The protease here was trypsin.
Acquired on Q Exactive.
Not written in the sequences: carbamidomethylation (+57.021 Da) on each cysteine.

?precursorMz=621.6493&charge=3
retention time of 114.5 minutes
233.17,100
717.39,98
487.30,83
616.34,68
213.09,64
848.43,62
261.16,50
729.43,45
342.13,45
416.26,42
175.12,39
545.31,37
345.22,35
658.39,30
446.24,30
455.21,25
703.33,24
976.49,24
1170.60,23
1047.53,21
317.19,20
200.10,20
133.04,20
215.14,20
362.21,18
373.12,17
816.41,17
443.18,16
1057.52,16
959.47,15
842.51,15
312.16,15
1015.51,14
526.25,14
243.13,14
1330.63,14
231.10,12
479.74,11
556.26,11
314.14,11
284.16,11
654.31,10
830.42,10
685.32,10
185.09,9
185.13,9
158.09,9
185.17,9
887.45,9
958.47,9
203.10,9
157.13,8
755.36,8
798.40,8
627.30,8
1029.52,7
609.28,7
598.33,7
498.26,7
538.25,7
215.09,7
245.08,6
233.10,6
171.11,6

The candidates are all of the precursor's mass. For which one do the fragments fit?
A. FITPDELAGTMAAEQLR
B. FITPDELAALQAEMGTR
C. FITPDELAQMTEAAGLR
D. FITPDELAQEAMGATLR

FITPDELAQMTEAAGLR, candidate C. b and y ions with a match: 11 for A, 9 for B, 15 for C and 10 for D.

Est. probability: 99%
Identified fragments:
m/z 175.12: y1
m/z 345.22: y3
m/z 416.26: y4
m/z 487.30: y5
m/z 616.34: y6
m/z 717.39: y7
m/z 848.43: y8
m/z 976.49: y9
m/z 1047.53: y10
m/z 261.16: b2
m/z 362.21: b3
m/z 703.33: b6
m/z 816.41: b7
m/z 887.45: b8
m/z 1015.51: b9
m/z 158.09: y1-NH3
m/z 598.33: y6-H2O
m/z 830.42: y8-H2O
m/z 958.47: y9-H2O
m/z 959.47: y9-NH3
m/z 479.74: y9-H2O^2
m/z 1029.52: y10-H2O
m/z 685.32: b6-H2O
m/z 798.40: b7-H2O
m/z 233.17: a2
m/z 157.13: internal-LA-CO
m/z 171.11: internal-GL
m/z 185.09: internal-PD-CO
m/z 185.13: internal-LA
m/z 200.10: internal-AQ
m/z 203.10: internal-TE-CO
m/z 213.09: internal-PD
m/z 215.09: internal-MT-H2O
m/z 215.14: internal-IT
m/z 231.10: internal-TE
m/z 233.10: internal-MT
m/z 243.13: internal-EL
m/z 245.08: internal-DE
m/z 314.14: internal-TPD
m/z 342.13: internal-PDE
m/z 443.18: internal-TPDE
m/z 455.21: internal-PDEL
m/z 526.25: internal-PDELA
m/z 654.31: internal-PDELAQ